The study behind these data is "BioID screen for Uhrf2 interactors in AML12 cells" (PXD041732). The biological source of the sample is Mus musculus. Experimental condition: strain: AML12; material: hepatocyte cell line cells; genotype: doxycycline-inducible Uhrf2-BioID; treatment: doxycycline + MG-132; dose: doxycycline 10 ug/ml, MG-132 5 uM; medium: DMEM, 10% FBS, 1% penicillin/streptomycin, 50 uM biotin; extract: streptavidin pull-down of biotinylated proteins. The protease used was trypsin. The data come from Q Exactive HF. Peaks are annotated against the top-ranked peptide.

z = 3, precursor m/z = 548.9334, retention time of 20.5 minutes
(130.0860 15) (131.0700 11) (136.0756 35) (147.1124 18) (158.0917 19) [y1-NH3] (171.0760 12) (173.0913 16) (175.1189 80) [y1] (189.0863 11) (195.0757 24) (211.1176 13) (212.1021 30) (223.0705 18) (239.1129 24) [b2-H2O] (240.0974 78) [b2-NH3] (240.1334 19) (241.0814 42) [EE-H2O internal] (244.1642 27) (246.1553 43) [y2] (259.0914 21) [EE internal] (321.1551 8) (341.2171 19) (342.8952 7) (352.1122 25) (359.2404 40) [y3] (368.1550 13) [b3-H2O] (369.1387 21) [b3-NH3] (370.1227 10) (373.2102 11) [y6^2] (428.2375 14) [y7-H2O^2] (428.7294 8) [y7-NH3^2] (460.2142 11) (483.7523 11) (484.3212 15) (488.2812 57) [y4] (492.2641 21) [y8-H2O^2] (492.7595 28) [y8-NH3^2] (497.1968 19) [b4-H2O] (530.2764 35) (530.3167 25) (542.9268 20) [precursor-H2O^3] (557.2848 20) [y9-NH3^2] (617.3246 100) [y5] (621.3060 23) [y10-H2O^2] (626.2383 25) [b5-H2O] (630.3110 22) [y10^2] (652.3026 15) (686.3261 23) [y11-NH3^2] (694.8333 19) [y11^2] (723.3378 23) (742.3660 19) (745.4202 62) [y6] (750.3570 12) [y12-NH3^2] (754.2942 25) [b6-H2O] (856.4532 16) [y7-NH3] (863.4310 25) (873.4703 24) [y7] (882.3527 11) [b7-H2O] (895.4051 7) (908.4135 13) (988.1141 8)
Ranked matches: {"QQEEEQQKEELAR": "99%"}
Mods: none; Theoretical neutral mass: 1643.7751 Da; Error: +2.0 ppm; Intensity explained: 64%; Protein match: Targeting protein for Xklp2 (Tpx2, A2APB8); Residues: 693-705; Observed mass: 1643.778 Da; Residues whose order the peaks leave open: E4-Q6